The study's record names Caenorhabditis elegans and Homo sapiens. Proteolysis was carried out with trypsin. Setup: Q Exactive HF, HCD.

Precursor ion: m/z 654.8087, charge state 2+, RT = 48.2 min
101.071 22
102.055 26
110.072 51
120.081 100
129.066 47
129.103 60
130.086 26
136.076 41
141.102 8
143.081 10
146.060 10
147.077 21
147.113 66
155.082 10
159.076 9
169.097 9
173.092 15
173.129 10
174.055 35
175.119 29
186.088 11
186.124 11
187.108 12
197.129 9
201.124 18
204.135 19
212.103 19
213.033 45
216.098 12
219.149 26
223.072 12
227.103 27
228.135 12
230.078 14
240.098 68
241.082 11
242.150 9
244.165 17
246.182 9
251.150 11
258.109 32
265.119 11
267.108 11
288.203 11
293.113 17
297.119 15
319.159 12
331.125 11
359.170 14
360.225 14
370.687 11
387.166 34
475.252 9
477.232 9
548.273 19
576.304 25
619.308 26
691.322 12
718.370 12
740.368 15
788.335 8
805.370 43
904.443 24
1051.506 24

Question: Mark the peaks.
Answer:
147.113 y1 +K
246.182 y2 +V
360.225 y3 +N
475.252 y4 +D
576.304 y5 +T
691.322 y6 +D
805.370 y7 +N
904.443 y8 +V
1051.506 y9 +F
258.109 b2 +EQ
129.103 y1-H2O
130.086 y1-NH3
240.098 b2-H2O
241.082 b2-NH3
387.166 b3-H2O
102.055 a1
331.125 int. NDT
101.071 immonium Q
120.081 immonium F

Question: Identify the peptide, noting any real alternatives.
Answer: EQFVNDTDNVK, 99%

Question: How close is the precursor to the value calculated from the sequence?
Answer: The calculated m/z equals 654.8070; accordingly, the error equals +2.7 ppm.

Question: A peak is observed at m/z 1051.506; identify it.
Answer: At m/z 1051.506: y9, corresponding to the last 9 residues (FVNDTDNVK), charge 1+.

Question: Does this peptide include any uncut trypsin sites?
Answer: There are none.

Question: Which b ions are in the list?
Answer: b2.